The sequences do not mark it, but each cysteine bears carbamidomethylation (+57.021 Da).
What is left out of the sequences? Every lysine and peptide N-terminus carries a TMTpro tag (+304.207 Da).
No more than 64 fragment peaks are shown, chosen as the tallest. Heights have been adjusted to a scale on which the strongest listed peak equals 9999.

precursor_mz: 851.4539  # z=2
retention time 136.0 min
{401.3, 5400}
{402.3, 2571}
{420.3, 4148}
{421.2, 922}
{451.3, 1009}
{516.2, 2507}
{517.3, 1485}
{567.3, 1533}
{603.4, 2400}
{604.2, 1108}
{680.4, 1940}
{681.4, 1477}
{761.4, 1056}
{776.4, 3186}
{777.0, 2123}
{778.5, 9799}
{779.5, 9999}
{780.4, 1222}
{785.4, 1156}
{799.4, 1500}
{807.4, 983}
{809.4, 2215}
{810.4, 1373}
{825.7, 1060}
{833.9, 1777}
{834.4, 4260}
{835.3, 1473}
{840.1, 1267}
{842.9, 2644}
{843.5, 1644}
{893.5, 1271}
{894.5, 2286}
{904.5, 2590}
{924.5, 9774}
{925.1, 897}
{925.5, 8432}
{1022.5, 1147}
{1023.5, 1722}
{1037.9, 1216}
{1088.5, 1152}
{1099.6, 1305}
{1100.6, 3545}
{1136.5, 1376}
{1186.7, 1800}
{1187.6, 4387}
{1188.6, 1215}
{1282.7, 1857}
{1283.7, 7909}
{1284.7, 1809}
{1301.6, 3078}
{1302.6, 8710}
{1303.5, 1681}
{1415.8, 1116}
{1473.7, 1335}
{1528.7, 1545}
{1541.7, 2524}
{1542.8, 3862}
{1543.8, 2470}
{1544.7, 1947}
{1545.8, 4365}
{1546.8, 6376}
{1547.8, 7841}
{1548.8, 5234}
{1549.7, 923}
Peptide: DFIEDYVDILR, probability 0.99
Chemical formula: C72[13C]7H121N15[15N]2O24; Precursor error: -0.8 ppm; Intensity explained: 32%; Cleavages seen: 7 of 10; Protein: Bromodomain adjacent to zinc finger domain protein 1A (BAZ1A, Q9NRL2); Position in protein: 632-642; Neutral mass: 1700.893 Da
Ions assigned:
| m/z | ion |
|---|---|
| 778.5 | y6 |
| 924.5 | b5 |
| 1283.7 | b8-H2O |
| 401.3 | y3 |
| 420.3 | b1 |
| 1301.6 | b8 |
| 516.2 | y4 |
| 809.4 | b4 |
| 680.4 | b3 |
| 1282.7 | y10 |
| 1284.7 | b8-H2O isotope |
| 1186.7 | b7 |
| 567.3 | b2 |
| 810.4 | b4 isotope |
| 893.5 | y7 |
| 1022.5 | y8 |
| 761.4 | y6-NH3 |
| 421.2 | b1 isotope |

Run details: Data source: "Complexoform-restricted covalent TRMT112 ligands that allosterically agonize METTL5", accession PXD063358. The sample was obtained from Homo sapiens. Sample conditions: strain: Ramos; material: cells; extract: streptavidin enrichment of probe-labelled proteins (protein-directed ABPP); method: TMT multiplex, MS3, Orbitrap; multiplexed conditions: DMSO or competitors FWG-1A, FWG-1B, FWG-2A, FWG-2B (50 µM, 3 h) followed by alkyne probes FWG-3A, FWG-3B, FWG-4A, FWG-4B (10 µM, 1 h); fraction: 06. Protein digestion was performed with trypsin. Fragmentation by CID. Fragment tolerance: 0.5 m/z.